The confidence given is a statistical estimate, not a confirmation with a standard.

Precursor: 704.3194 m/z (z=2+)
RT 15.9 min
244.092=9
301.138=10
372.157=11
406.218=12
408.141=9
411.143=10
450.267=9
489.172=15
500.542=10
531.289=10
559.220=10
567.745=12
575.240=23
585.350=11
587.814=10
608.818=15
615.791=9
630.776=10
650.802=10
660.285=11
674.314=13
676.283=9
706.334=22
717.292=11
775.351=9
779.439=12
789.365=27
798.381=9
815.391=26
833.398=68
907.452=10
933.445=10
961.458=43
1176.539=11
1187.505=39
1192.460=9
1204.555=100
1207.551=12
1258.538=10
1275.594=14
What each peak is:
ion	m/z
y5	575.240
y6	674.314
y7	775.351
b8	833.398
b9	961.458
b11	1204.555
b12	1275.594
y12-NH3++	660.285
b8-H2O	815.391
b11-NH3	1187.505
b12-NH3	1258.538
int(NE)	244.092
Best hit: AHYGGFTVQNEAN
Est. probability: 0.99
Mods: none; Formula: C61H86N18O21; Mass error: +2.0 ppm; Bond coverage: 6 of 12; From protein: Fibrinogen beta chain (FGB, P02675); Position in protein: 354-366; Species: Homo sapiens; Peptide ends: one end was not made by the enzyme; Order taken from the database: A1-F6, N10-E11

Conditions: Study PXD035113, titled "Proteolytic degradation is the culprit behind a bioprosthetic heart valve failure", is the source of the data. Organism: Homo sapiens. Proteolysis was carried out with trypsin. Spectrometer: maXis.